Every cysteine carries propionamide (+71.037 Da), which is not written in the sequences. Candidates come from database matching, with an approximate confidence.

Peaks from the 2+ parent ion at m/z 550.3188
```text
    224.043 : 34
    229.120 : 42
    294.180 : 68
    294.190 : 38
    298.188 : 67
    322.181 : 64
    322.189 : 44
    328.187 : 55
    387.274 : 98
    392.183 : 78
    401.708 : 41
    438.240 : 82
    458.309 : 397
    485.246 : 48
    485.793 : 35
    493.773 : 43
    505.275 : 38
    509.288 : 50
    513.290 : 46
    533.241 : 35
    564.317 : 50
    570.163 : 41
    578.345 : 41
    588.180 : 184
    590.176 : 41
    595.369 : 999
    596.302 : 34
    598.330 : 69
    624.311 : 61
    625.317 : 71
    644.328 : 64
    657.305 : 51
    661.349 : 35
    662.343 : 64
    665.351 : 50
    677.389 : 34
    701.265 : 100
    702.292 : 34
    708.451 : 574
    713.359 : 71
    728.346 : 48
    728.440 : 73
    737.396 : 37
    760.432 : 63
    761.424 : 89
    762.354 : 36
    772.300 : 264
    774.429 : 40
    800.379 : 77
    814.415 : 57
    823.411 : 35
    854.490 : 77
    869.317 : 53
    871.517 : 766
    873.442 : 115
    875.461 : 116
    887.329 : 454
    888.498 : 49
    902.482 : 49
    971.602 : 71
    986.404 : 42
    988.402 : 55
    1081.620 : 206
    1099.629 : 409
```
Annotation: 387.274 y3+ +IVR | 458.309 y4+ +A | 595.369 y5+ +H | 298.188 y5++ | 708.451 y6+ +L | 871.517 y7+ +Y | 485.793 y8++ +V | 229.120 b2+ +EV | 392.183 b3+ +Y | 505.275 b4+ +L | 713.359 b6+ +HA | 578.345 y5-NH3+ | 854.490 y7-NH3+ | 624.311 b5-H2O+ | 1099.629 parent+ | 322.189 internal LHA
Proposed peptide: EVYLHAIVR
Confidence in the match: confident, 99%
Chemical formula: C51H82N14O13; Precursor error: +4.1 ppm; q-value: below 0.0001; Protein: Valine--tRNA ligase (VARS1, P26640); Observed mass: 1098.623 Da; Order not shown by the fragments: I7-R9

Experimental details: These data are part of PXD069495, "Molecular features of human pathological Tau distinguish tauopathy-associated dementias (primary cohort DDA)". The sample was taken from Homo sapiens. Recorded for this sample: material: cerebral cortex; clinical group: chronic traumatic encephalopathy; extract: sarkosyl-insoluble fraction. Proteins were proteolysed with trypsin. Data acquired on timsTOF Pro.